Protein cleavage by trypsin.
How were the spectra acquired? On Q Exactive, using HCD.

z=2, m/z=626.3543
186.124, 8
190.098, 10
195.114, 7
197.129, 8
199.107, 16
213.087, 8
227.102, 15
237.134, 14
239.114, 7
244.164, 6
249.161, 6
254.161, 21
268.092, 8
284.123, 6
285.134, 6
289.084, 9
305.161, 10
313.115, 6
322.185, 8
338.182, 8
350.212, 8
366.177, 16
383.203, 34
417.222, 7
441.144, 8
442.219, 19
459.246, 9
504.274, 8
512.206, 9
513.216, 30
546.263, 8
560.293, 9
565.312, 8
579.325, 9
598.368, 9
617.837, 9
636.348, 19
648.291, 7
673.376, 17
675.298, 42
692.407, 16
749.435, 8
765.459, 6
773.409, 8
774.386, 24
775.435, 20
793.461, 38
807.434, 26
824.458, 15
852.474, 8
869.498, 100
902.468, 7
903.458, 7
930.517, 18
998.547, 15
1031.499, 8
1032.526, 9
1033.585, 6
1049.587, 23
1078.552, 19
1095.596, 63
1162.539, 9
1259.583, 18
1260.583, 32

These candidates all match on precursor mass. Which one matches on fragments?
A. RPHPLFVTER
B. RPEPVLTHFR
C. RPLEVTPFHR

The peptide is RPEPVLTHFR (B). Counting the matched b and y ions gives 4 for A, 13 for B and 5 for C.

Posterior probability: 99%
Interpreted peaks: 869.498 is y7 | 1095.596 is y9 | 793.461 is b7 | 383.203 is b3 | 254.161 is b2 | 442.219 is y3-NH3 | 930.517 is b8 | 673.376 is y5 | 199.107 is int PE-CO | 366.177 is b3-NH3 | 692.407 is b6 | 227.102 is int PE | 998.547 is y8 | 237.134 is b2-NH3 | 305.161 is y2-NH3 | 560.293 is y4 | 617.837 is precursor-NH3 2+ | 459.246 is y3 | 579.325 is b5 | 197.129 is int PV | 852.474 is y7-NH3 | 322.185 is y2 | 239.114 is int TH | 765.459 is a7 | 285.134 is int HF
Probable co-eluting peptide: STQGGSVPMEEHAYVQR (3+, m/z 625.96): 565.312 is y4 | 636.348 is y5 | 773.409 is y6 | 1259.583 is y10